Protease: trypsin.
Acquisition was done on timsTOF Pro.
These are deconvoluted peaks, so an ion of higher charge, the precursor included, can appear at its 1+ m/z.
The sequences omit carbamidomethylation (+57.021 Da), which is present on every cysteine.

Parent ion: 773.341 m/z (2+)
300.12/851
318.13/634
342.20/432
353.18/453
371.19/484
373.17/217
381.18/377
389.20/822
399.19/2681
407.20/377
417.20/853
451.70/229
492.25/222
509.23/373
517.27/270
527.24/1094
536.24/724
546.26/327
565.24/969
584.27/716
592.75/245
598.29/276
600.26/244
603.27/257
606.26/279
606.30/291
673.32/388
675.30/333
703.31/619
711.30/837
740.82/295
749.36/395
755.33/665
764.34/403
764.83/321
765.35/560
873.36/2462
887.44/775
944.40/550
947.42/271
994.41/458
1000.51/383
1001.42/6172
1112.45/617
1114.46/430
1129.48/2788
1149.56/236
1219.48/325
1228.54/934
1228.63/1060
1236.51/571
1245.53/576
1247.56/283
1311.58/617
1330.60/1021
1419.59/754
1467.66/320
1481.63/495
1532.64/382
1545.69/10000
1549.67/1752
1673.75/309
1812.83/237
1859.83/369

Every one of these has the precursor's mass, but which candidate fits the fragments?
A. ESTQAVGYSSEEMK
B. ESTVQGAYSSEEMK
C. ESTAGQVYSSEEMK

Option B, ESTVQGAYSSEEMK. Matched fragment ions of the b and y series: 6 for A, 11 for B and 6 for C.

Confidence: almost certain
Fragment matches: y3 = 407.20, y4 = 536.24, y7 = 873.36, y8 = 944.40, y9 = 1001.42, y10 = 1129.48, y10(2+) = 565.24, y11 = 1228.54, b3 = 318.13, b4 = 417.20, b7 = 673.32, y10-NH3 = 1112.45, y11-NH3(2+) = 606.26, y12-H2O = 1311.58, b3-H2O = 300.12, b4-H2O = 399.19, b5-H2O = 527.24, b6-H2O = 584.27, a4 = 389.20, precursor-H2O(2+) = 764.34, precursor-NH3(2+) = 764.83